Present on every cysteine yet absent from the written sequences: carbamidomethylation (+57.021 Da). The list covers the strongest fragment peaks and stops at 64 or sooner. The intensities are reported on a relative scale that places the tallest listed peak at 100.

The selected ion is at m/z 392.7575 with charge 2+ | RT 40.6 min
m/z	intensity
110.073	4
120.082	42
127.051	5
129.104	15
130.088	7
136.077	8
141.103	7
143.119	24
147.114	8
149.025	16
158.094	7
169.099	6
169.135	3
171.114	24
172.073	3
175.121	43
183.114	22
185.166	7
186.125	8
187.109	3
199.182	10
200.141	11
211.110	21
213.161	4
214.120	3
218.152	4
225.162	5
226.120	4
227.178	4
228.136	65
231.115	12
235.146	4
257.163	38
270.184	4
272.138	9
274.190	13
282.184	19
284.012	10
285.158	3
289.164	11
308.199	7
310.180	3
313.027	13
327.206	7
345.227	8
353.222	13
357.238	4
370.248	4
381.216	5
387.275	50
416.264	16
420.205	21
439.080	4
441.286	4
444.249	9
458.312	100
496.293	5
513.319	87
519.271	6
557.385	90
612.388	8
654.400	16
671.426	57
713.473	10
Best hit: LNVAIVR (very high, 99%)
Theoretical neutral mass: 783.4967 Da | Bonds covered: 6 of 6 | Protein: Fatty acyl-CoA reductase 1 (FAR1, Q8WVX9) | Residues: 222-228 | Precursor neutral mass: 783.500 Da
Matched peaks:
- y1, 175.121
- y2, 274.190
- y3, 387.275
- y4, 458.312
- y5, 557.385
- y6, 671.426
- b2, 228.136
- b3, 327.206
- y1-NH3, 158.094
- y2-NH3, 257.163
- y3-NH3, 370.248
- y4-NH3, 441.286
- y6-NH3, 654.400
- b2-NH3, 211.110
- b3-NH3, 310.180
- b4-NH3, 381.216
- a2, 200.141
- internal VA-CO, 143.119
- internal VA, 171.114
- internal IV-CO, 185.166
- internal NV-CO, 186.125
- internal IV, 213.161
- internal NV, 214.120
- internal NVA, 285.158

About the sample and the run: Sampled organism(s): Homo sapiens. Digestion: trypsin. Fragmentation was carried out by HCD.